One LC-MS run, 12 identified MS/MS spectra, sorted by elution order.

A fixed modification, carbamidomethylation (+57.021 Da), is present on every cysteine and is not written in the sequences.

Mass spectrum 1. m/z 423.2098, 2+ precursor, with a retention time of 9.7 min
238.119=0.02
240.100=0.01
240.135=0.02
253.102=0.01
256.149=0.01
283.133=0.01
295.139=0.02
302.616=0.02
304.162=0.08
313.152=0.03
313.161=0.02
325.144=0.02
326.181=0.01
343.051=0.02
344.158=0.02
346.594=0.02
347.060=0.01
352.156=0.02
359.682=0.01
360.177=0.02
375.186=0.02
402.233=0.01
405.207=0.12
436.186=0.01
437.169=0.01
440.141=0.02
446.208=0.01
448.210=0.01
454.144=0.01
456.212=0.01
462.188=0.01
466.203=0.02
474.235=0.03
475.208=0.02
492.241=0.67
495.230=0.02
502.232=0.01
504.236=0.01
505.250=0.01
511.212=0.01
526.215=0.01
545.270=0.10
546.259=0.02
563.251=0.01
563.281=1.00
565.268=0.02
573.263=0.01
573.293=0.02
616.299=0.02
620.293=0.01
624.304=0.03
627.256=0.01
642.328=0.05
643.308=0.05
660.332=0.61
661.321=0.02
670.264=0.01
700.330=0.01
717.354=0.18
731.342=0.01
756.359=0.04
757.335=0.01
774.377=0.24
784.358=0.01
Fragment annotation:
304.162 → y2
405.207 → y3
492.241 → y4
563.281 → y5
660.332 → y6
717.354 → y7
774.377 → y8
474.235 → y4-18
545.270 → y5-18
546.259 → y5-17
642.328 → y6-18
643.308 → y6-17
700.330 → y7-17
756.359 → y8-18
313.152 → int GPAS
Matches:
#1 AGGPASTER, probability 0.99

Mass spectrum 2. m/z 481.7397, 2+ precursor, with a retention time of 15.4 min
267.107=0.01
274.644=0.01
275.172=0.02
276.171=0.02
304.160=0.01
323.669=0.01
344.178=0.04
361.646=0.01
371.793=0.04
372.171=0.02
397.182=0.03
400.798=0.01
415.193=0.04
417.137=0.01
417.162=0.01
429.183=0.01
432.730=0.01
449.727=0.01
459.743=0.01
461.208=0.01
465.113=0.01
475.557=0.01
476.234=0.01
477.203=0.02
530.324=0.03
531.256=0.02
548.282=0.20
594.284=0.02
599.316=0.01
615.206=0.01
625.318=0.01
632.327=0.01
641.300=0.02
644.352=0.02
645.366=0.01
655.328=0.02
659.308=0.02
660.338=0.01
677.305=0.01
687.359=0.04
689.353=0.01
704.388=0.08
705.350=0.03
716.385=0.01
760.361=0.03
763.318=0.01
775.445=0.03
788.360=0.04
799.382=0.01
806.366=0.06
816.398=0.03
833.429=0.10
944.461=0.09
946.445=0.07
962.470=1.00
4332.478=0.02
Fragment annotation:
304.160 → y2
548.282 → y4
274.644 → y4(2+)
704.388 → y5
833.429 → y6
415.193 → b3
659.308 → b5
788.360 → b6
531.256 → y4-17
687.359 → y5-17
344.178 → y5-17(2+)
816.398 → y6-17
397.182 → b3-18
641.300 → b5-18
760.361 → a6
962.470 → prec
Matches:
#1 EERPFER, probability 0.99

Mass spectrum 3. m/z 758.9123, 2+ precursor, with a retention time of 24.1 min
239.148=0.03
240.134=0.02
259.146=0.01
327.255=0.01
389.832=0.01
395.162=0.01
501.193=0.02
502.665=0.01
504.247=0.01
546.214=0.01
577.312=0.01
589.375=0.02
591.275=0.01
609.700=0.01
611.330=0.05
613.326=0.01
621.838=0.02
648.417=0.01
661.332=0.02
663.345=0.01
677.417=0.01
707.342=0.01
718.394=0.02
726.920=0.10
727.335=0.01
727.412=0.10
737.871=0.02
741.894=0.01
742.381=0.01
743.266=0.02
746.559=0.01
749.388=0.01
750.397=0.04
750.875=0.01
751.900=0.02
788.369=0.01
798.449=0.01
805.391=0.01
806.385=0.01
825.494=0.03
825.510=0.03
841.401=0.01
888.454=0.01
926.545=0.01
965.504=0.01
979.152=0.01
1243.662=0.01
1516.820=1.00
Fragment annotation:
504.247 → y4
591.275 → y5
805.391 → y7
825.494 → b7
926.545 → b8
788.369 → y7-17
239.148 → b2-17
648.417 → b6-64
750.397 → prec-17(2+)
Matches:
#1 VRPVM[+15.9949]IITSNNEK, probability 0.90

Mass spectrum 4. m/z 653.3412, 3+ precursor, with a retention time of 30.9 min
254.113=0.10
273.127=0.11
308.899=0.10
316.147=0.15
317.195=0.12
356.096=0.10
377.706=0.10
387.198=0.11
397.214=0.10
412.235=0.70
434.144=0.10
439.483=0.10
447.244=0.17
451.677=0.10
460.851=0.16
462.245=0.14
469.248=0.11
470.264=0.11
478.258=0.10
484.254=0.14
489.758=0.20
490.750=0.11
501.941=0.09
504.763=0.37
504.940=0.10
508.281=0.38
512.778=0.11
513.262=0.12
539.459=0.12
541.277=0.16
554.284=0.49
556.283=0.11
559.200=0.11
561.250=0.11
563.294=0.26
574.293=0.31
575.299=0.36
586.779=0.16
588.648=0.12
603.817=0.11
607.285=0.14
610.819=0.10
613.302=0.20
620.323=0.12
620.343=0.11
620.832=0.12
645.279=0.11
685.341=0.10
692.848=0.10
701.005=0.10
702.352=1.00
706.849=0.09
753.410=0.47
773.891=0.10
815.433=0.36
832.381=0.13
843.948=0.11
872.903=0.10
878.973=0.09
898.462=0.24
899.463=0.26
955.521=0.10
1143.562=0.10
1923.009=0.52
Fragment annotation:
317.195 → y3
574.293 → y5
702.352 → y6
815.433 → y7
773.891 → y14(2+)
412.235 → b4
753.410 → b7
478.258 → b9(2+)
1143.562 → b11
556.283 → y5-18
898.462 → y8-18
899.463 → y8-17
469.248 → b9-18(2+)
513.262 → b10-17(2+)
563.294 → b11-18(2+)
620.323 → b12-17(2+)
Matches:
#1 RSPAPPFTTSTLQQEAAR, probability 0.90

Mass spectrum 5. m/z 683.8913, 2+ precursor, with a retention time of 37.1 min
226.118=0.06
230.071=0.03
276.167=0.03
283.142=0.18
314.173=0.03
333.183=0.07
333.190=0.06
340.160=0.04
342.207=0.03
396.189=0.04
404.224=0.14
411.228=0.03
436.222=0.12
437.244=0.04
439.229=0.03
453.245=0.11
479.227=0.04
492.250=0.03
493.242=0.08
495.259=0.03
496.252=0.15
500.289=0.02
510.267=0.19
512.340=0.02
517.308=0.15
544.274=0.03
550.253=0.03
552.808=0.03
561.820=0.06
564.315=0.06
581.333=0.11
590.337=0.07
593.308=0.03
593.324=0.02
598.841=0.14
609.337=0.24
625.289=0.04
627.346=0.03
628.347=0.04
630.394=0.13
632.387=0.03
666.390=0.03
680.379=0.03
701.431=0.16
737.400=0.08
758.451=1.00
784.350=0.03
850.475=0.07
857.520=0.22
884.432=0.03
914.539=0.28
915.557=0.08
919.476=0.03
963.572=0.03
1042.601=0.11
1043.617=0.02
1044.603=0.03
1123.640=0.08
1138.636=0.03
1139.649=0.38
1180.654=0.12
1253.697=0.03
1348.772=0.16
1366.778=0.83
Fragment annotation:
276.167 → y2
333.190 → y3
404.224 → y4
517.308 → y5
630.394 → y6
701.431 → y7
758.451 → y8
857.520 → y9
914.539 → y10
1042.601 → y11
1139.649 → y12
598.841 → y13(2+)
1253.697 → y14
627.346 → y14(2+)
453.245 → b5
510.267 → b6
609.337 → b7
737.400 → b9
850.475 → b10
963.572 → b11
500.289 → y5-17
561.820 → y12-17(2+)
436.222 → b5-17
492.250 → b6-18
493.242 → b6-17
1366.778 → prec
226.118 → int PQ
283.142 → int GPQ
340.160 → int GGPQ
439.229 → int PQGVG
Matches:
#1 LGGPQGVGALIAGTR, probability 0.99

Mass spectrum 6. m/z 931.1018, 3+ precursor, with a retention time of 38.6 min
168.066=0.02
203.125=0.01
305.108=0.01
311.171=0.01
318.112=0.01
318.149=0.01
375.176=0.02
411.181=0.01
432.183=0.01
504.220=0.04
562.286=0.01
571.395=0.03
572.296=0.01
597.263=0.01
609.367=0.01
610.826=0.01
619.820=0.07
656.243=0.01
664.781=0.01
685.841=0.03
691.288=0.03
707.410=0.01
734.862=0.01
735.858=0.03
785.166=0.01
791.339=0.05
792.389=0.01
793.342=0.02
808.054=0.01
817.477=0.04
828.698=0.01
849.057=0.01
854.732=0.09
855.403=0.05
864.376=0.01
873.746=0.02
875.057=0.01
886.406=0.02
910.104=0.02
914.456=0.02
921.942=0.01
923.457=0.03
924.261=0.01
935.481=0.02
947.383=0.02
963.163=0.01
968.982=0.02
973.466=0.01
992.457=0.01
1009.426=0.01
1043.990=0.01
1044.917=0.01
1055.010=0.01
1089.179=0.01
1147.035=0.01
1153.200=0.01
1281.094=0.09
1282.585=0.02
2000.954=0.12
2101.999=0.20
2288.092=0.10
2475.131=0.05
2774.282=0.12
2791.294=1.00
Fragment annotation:
571.395 → y5
619.820 → y11(2+)
734.862 → y13(2+)
921.942 → y16(2+)
2000.954 → y18
2101.999 → y19
2288.092 → y20
1281.094 → y23(2+)
318.149 → b3
375.176 → b4
504.220 → b5
791.339 → b7
562.286 → y10-18(2+)
992.457 → y18-17(2+)
1044.917 → b19-17(2+)
203.125 → a2
2791.294 → prec
Matches:
#1 MVSGEWTGTM[+15.9949]NLTEPHCGTDLGLLR, probability 0.90

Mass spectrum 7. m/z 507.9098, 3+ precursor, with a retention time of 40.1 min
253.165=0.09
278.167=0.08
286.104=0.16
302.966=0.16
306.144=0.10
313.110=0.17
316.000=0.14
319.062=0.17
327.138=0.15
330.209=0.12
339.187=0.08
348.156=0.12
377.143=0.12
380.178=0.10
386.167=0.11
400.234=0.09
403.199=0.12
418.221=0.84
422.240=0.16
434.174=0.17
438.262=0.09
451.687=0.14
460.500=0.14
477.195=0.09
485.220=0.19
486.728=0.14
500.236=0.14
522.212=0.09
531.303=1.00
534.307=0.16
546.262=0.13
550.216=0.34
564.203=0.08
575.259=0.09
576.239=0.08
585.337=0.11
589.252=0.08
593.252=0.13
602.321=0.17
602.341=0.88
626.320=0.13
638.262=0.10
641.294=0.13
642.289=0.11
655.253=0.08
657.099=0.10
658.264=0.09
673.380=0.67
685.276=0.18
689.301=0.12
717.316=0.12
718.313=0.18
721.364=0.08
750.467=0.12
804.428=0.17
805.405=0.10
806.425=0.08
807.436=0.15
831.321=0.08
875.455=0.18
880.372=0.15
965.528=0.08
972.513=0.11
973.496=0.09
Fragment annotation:
418.221 → y3
531.303 → y4
602.341 → y5
673.380 → y6
804.428 → y7
875.455 → y8
972.513 → y9
306.144 → b3
550.216 → b5
718.313 → b7
831.321 → b8-18
Matches:
#1 AFSDEPAMAAIGWR, probability 0.99

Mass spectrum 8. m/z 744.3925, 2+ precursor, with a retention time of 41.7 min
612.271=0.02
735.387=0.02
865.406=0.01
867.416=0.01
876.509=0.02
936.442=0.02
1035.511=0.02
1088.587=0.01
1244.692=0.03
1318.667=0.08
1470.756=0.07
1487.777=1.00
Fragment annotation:
876.509 → y7
1088.587 → y9
1244.692 → y10
612.271 → b5
1035.511 → b9-18
735.387 → prec-18(2+)
1487.777 → prec
Matches:
#1 QDRPDAIAWFLR, probability 0.90

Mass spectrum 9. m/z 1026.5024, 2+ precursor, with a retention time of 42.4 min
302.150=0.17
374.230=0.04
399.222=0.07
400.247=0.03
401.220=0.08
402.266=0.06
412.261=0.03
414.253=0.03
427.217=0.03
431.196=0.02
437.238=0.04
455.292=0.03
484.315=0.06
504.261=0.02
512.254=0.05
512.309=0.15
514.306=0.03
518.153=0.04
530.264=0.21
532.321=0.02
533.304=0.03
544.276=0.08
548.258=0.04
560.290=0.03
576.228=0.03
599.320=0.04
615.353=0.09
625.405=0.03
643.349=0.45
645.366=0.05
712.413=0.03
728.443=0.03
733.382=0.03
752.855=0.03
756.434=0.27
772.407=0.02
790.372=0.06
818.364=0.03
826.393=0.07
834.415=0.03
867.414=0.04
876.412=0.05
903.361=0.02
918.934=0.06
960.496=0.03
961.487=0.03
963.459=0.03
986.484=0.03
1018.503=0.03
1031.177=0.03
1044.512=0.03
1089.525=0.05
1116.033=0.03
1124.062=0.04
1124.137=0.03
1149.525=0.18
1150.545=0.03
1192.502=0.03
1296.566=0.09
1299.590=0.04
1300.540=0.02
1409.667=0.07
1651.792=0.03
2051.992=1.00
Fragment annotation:
402.266 → y4
733.382 → y7
834.415 → y8
963.459 → y9
1149.525 → y11
1296.566 → y12
1409.667 → y13
1651.792 → y15
826.393 → y15(2+)
302.150 → b3
401.220 → b4
530.264 → b5
643.349 → b6
756.434 → b7
960.496 → b9
1089.525 → b10
752.855 → y14-18(2+)
867.414 → y16-17(2+)
512.254 → b5-18
615.353 → a6
2051.992 → prec
399.222 → int GLVE
Matches:
#1 MGLVEIIM[+15.9949]GEETSDEALAK, probability 0.99

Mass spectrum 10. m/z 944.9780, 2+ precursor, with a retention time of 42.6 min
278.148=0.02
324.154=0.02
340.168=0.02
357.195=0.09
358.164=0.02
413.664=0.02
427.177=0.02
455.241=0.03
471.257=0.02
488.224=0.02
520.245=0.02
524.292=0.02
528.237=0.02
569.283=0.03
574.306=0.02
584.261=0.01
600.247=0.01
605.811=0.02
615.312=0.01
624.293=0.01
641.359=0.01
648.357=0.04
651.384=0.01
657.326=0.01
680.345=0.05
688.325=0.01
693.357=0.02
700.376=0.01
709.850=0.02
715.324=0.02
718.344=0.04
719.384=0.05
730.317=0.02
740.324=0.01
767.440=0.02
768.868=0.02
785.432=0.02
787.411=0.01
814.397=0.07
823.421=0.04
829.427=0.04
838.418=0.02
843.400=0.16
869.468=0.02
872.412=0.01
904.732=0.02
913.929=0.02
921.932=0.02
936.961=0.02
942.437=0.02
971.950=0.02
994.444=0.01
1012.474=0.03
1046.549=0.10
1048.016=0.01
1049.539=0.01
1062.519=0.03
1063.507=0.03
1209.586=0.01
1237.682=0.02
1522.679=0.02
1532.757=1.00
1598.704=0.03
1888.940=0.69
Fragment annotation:
648.357 → y6
719.384 → y7
1046.549 → y10
1209.586 → y11
718.344 → y13(2+)
1532.757 → y14
823.421 → y15(2+)
357.195 → b3
680.345 → b6
843.400 → b7
709.850 → y13-17(2+)
1888.940 → prec
324.154 → int PPE
Matches:
#1 WGLPPEYPMVAPAYAAR, probability 0.90

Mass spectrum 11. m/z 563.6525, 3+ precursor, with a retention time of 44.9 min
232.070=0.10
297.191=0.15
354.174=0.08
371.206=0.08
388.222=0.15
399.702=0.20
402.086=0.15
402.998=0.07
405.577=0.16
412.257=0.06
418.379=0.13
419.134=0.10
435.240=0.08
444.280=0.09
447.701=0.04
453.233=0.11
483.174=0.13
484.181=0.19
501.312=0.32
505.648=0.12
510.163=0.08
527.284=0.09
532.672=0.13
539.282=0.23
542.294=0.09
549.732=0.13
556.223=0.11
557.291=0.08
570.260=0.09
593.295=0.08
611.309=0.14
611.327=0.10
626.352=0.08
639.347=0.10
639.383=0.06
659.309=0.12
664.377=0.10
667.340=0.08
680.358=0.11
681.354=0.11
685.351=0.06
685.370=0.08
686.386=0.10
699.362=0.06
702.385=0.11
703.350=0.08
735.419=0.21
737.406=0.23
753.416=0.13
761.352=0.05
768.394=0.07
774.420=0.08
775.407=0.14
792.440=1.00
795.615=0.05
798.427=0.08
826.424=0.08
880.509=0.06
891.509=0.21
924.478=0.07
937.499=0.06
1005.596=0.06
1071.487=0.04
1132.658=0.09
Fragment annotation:
501.312 → y4
664.377 → y5
735.419 → y6
792.440 → y7
891.509 → y8
1132.658 → y10
557.291 → b6
685.351 → b7
798.427 → b8
371.206 → y3-17
775.407 → y7-17
539.282 → b6-18
667.340 → b7-18
937.499 → b10-17
Matches:
#1 VATAVDQLVGAYLNVR, probability 0.90

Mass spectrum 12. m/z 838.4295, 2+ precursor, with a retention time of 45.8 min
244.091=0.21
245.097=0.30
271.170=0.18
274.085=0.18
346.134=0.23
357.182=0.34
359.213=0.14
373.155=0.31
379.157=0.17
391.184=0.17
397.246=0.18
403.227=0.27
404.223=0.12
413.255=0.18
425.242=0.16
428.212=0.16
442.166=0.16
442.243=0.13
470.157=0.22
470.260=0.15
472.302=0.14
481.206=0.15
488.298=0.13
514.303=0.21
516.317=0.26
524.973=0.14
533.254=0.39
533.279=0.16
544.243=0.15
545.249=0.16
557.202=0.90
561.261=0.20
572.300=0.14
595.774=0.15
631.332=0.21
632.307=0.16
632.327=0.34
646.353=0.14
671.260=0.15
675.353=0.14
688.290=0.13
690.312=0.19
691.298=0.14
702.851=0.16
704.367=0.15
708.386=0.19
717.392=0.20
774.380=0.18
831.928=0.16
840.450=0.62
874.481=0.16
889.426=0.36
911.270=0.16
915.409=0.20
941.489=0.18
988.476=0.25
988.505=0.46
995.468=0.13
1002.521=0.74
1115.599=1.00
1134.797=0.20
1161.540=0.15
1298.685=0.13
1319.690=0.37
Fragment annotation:
403.227 → y3
516.317 → y4
1002.521 → y8
1115.599 → y9
1319.690 → y11
244.091 → b2
357.182 → b3
561.261 → b5
708.386 → y12-17(2+)
544.243 → b5-17
Matches:
#1 DQLGFIEDELIDLR, probability 0.90

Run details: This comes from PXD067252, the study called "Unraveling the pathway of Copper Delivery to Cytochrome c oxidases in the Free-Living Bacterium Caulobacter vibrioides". Organism: Caulobacter vibrioides NA1000. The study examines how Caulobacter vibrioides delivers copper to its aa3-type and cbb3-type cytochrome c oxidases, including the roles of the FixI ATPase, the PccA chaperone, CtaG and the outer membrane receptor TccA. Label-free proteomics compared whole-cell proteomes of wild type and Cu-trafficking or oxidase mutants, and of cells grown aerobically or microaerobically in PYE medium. Sample details: strain: NA1000; material: whole cells. enzyme=trypsin. Instrument: timsTOF Pro.